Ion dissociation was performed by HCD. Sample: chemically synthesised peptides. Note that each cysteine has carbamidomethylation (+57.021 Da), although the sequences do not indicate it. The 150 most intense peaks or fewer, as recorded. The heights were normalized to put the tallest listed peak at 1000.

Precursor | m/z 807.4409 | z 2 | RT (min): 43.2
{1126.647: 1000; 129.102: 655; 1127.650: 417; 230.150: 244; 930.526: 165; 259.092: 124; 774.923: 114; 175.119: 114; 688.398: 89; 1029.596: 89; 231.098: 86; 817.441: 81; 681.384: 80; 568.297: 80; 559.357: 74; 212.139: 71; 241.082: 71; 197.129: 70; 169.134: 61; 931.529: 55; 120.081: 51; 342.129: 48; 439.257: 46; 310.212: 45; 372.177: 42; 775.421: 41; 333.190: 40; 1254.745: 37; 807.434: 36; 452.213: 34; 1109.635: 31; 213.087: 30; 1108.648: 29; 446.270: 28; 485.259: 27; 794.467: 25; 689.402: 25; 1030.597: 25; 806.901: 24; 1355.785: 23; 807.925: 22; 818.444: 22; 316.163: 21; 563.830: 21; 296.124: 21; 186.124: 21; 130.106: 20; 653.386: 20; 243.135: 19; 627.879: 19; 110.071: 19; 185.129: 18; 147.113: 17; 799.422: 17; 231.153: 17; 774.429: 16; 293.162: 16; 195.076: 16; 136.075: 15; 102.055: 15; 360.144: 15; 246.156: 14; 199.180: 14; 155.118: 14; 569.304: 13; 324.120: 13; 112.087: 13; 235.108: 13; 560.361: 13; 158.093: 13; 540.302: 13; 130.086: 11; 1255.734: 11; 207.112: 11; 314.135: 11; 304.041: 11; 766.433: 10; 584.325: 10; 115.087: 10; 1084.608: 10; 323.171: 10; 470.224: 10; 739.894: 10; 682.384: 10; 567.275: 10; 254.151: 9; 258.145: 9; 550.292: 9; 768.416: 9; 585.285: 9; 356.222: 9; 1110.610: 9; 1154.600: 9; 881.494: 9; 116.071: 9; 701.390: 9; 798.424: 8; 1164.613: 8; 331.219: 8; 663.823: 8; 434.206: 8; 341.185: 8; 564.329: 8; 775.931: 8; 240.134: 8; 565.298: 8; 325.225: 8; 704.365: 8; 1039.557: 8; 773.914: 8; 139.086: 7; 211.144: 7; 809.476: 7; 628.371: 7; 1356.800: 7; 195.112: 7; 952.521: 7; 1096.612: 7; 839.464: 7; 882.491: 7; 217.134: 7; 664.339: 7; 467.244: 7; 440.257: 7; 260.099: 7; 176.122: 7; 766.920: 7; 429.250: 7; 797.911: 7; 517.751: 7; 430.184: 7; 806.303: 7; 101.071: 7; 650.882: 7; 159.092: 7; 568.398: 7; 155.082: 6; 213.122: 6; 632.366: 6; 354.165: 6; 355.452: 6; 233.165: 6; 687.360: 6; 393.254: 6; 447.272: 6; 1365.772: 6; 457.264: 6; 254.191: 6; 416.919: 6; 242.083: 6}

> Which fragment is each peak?
175.12 y1 +R; 246.16 y2 +A; 333.19 y3 +S; 446.27 y4 +I; 559.36 y5 +L; 688.40 y6 +E; 817.44 y7 +E; 930.53 y8 +L; 1029.60 y9 +V; 1126.65 y10 +P; 563.83 y10(2+); 1254.75 y11 +K; 627.88 y11(2+); 1355.79 y12 +T; 259.09 b2 +EE; 360.14 b3 +T; 585.29 b5 +KP; 158.09 y1-NH3; 316.16 y3-NH3; 429.25 y4-NH3; 799.42 y7-H2O; 1108.65 y10-H2O; 241.08 b2-H2O; 342.13 b3-H2O; 470.22 b4-H2O; 567.28 b5-H2O; 102.06 a1; 231.10 a2; 169.13 internal PV-CO; 197.13 internal PV; 212.14 internal TK-H2O; 230.15 internal TK; 243.14 internal LE; 310.21 internal PVL; 325.23 internal KPV; 354.17 internal LEE-H2O; 372.18 internal LEE; 439.26 internal PVLE; 485.26 internal LEEL; 568.30 internal PVLEE; 681.38 internal PVLEEL; 112.09 immonium R-NH3; 176.12 y1+i; 231.15 internal TK+i; 242.08 b2-H2O+i; 440.26 internal PVLE+i; 447.27 y4+i; 560.36 y5+i; 564.33 y10(2+)+i; 569.30 internal PVLEE+i; 682.38 internal PVLEEL+i; 689.40 y6+i; 818.44 y7+i; 931.53 y8+i; 1030.60 y9+i; 1127.65 y10+i

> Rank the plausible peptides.
EETKPVLEELISAR (prob. 99%)